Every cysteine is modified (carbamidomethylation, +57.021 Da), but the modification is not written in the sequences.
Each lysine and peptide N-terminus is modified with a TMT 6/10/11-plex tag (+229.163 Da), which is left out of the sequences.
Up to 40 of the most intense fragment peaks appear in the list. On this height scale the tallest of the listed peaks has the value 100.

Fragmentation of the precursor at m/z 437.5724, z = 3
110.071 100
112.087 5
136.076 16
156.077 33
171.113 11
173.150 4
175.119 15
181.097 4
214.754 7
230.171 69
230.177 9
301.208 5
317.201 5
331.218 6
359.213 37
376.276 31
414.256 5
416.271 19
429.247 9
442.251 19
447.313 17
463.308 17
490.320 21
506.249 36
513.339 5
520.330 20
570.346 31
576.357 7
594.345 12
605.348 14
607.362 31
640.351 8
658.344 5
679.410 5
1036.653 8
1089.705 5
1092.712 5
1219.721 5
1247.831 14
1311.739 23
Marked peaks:
- y1 +K, 376.28
- y2 +S, 463.31
- y3 +G, 520.33
- y4 +S, 607.36
- b1 +E, 359.21
- b2 +M(+15.99), 506.25
- b2-CH4SO, 442.25
- b4-CH4SO, 640.35
- a1, 331.22
- cleaved tag, 230.17
Peptide: EM(+15.99)PTSGSK [0.99]
Mods: oxidation on M2
Calculated monoisotopic mass: 1309.6953 Da
Bonds covered: 6 of 7
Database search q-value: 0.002
Protein: Bifunctional glutamate/proline--tRNA ligase (EPRS1, P07814)
Species: Homo sapiens
Observed mass: 1309.695 Da

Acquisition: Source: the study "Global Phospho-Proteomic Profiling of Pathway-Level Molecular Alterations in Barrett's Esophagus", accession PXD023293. Sample organism: Homo sapiens. Sample conditions: material: esophageal biopsy; multiplexed: Barrett's esophagus, paired adjacent normal and non-Barrett's control biopsies. The peptides come from proteins digested with trypsin. Acquired on Q Exactive HF-X. Fragment peaks have been charge-reduced to 1+ wherever their charge could be determined.